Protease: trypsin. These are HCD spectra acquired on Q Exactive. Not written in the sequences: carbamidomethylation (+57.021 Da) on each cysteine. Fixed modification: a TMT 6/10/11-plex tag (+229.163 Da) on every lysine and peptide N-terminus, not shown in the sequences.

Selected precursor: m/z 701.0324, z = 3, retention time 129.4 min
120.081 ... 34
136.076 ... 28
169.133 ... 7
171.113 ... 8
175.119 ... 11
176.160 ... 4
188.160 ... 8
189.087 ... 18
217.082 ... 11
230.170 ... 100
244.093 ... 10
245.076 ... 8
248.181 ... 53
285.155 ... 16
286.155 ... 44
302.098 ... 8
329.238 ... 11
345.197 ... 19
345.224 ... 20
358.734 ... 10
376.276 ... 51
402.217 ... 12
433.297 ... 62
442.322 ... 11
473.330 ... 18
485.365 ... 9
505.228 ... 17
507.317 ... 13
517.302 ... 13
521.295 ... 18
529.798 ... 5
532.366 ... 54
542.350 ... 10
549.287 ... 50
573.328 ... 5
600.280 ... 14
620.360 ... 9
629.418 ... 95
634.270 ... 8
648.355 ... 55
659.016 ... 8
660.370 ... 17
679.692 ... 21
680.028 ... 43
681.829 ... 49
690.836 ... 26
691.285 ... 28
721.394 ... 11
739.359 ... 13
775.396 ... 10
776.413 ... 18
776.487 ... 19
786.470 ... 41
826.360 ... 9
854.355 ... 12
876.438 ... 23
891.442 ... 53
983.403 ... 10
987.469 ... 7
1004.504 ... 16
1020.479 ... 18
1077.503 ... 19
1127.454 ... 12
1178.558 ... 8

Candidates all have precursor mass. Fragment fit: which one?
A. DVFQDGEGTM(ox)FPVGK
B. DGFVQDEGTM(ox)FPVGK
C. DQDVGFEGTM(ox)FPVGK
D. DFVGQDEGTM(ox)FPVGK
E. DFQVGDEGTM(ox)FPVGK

Answer: B (DGFVQDEGTM(ox)FPVGK).

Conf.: high, 90%
Labelled peaks: 120.081: Imm-F | 217.082: int DE-CO | 230.170: intact tag | 244.093: int QD | 245.076: int DE | 302.098: int DEG | 345.197: b1 | 376.276: y1 | 402.217: b2 | 433.297: y2 | 521.295: a3 | 532.366: y3 | 549.287: b3 | 620.360: a4 | 629.418: y4 | 648.355: b4 | 679.692: parent-CH4SO^3+ | 680.028: parent-CH4SO^3+ isotope | 776.413: b5 | 776.487: y5 | 891.442: b6 | 1020.479: b7 | 1077.503: b8 | 1178.558: b9